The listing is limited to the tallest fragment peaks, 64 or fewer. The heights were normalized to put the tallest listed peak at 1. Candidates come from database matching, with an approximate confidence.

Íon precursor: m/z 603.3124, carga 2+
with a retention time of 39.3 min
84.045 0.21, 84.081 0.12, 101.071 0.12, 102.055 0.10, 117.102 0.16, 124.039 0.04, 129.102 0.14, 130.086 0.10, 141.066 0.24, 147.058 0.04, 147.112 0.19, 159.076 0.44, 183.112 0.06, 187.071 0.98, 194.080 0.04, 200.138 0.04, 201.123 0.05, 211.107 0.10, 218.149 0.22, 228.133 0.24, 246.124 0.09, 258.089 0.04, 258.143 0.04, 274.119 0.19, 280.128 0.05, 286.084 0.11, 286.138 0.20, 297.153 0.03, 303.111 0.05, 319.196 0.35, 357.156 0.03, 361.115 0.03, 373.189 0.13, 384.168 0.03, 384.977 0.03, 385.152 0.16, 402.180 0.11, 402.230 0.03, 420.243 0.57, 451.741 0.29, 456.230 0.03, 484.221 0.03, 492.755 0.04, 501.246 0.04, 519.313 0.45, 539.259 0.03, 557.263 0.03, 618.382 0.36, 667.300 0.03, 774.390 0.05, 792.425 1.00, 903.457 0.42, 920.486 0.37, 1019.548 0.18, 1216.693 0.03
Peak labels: {"147.11": "y1 +K", "218.15": "y2 +A", "319.20": "y3 +T", "420.24": "y4 +T", "519.31": "y5 +V", "618.38": "y6 +V", "792.43": "y7 +C[Propionamide]", "920.49": "y8 +Q", "1019.55": "y9 +V", "187.07": "b2 +GE", "286.14": "b3 +V", "129.10": "y1-H2O", "130.09": "y1-NH3", "200.14": "y2-H2O", "201.12": "y2-NH3", "402.23": "y4-H2O", "903.46": "y8-NH3", "451.74": "y8-H2O(2+)", "159.08": "a2", "258.14": "a3", "228.13": "int. VQ", "246.12": "int. C[Propionamide]V-CO", "274.12": "int. C[Propionamide]V", "303.11": "int. QC[Propionamide]", "373.19": "int. C[Propionamide]VV", "402.18": "int. VQC[Propionamide]", "501.25": "int. VQC[Propionamide]V", "84.05": "immonium E-H2O", "84.08": "immonium K-NH3", "101.07": "immonium Q", "102.06": "immonium E"}
Leading candidate: GEVQC[Propionamide]VVTTAK - very likely, 90%
Calculated monoisotopic mass: 1204.6122 Da
Error: -1.6 ppm
Matched intensity: 84%
Cleavages seen: 9 of 10
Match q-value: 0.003
Protein: Oligomycin sensitivity conferral protein (MEDL_12134, A0A8S3QNZ0)
Location: 133-143
Order taken from the database: G1-E2

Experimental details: Organism of origin: Mytilus edulis. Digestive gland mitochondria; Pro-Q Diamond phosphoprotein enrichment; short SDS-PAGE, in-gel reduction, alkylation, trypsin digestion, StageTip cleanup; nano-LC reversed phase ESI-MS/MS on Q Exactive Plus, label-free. Sample conditions: material: digestive gland mitochondria; extract: phosphoprotein enrichment; treatment: hypoxia-reoxygenation (10 min anoxia, 15 min reoxygenation). Proteolytic enzyme: trypsin.